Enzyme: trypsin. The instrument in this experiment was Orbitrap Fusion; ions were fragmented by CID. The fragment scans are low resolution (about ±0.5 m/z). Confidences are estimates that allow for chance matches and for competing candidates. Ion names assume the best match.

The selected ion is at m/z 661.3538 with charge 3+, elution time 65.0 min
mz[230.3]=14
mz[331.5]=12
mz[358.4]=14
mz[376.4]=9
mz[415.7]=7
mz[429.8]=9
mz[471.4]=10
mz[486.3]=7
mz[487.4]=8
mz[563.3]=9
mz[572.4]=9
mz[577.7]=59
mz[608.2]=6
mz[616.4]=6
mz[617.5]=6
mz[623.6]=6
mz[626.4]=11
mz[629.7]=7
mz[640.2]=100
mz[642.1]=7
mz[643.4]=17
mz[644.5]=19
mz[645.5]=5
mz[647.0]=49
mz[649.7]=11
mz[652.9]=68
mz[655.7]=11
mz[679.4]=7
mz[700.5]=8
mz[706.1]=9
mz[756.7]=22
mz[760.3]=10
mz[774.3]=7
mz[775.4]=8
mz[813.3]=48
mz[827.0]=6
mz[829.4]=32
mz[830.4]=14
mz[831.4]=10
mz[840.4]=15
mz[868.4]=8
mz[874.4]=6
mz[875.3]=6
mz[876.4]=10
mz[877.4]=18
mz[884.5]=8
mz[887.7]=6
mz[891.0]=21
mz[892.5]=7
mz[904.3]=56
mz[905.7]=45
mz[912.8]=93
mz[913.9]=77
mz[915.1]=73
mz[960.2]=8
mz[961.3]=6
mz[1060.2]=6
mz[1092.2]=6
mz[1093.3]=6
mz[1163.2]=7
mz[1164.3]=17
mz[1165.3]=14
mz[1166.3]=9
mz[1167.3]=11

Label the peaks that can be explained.
331.5 -> y3²⁺ | 577.7 -> y7²⁺ | 642.1 -> y8²⁺ | 706.1 -> y9²⁺ | 756.7 -> y10²⁺ | 813.3 -> y11²⁺ | 358.4 -> b1 | 471.4 -> b2 | 572.4 -> b3 | 700.5 -> b4 | 829.4 -> b5 | 840.4 -> b10²⁺ | 904.3 -> b11²⁺ | 643.4 -> y3-H2O | 874.4 -> y5-NH3 | 655.7 -> parent-H2O³⁺ | 830.4 -> b5+i

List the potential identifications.
(+229.16)-QLTQEMMTEK(+229.16)ER (99%)

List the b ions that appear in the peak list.
b1, b2, b3, b4, b5, b10 and b11.

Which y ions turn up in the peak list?
y3, y7, y8, y9, y10 and y11.